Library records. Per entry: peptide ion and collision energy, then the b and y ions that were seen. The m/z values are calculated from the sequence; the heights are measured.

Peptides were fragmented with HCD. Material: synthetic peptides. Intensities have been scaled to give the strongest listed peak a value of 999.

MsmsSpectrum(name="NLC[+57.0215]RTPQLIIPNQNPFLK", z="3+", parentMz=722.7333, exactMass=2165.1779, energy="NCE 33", peaks=[
    (147.113,70,"y1"),
    (228.134,80,"b2"),
    (260.197,40,"y2"),
    (407.265,20,"y3"),
    (435.716,310,"b7++"),
    (479.261,320,"y8++"),
    (492.258,400,"b8++"),
    (504.318,250,"y4"),
    (535.803,50,"y9++"),
    (544.266,30,"b4"),
    (548.800,100,"b9++"),
    (618.361,70,"y5"),
    (645.314,70,"b5"),
    (746.420,60,"y6"),
    (860.462,110,"y7"),
    (870.425,250,"b7"),
    (957.515,999,"y8"),
    (970.033,40,"y16++"),
    (983.509,390,"b8"),
    (1070.599,160,"y9"),
    (1096.593,250,"b9"),
    (1183.683,50,"y10"),
    (1209.677,110,"b10")
])

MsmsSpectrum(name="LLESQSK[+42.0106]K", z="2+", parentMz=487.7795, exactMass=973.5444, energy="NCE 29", peaks=[
    (147.113,50,"y1"),
    (227.175,340,"b2"),
    (317.218,70,"y2"),
    (356.218,30,"b3"),
    (404.250,140,"y3"),
    (431.237,50,"y7++"),
    (532.309,60,"y4"),
    (619.341,380,"y5"),
    (748.384,999,"y6"),
    (828.446,10,"b7"),
    (861.468,230,"y7")
])

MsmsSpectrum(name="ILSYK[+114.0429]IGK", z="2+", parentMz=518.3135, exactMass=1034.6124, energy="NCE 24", peaks=[
    (147.113,10,"y1"),
    (204.134,40,"y2"),
    (227.175,310,"b2"),
    (314.207,40,"b3"),
    (317.218,40,"y3"),
    (405.229,50,"y6++"),
    (461.771,70,"y7++"),
    (559.356,60,"y4"),
    (719.409,30,"b5"),
    (722.420,90,"y5"),
    (809.452,999,"y6"),
    (832.493,30,"b6"),
    (889.514,10,"b7"),
    (922.536,160,"y7")
])

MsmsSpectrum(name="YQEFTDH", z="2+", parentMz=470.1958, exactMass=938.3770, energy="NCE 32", peaks=[
    (156.077,999,"y1"),
    (260.114,30,"y4++"),
    (271.104,500,"y2"),
    (292.129,250,"b2"),
    (372.151,410,"y3"),
    (421.172,40,"b3"),
    (519.220,320,"y4"),
    (648.262,480,"y5"),
    (776.321,60,"y6")
])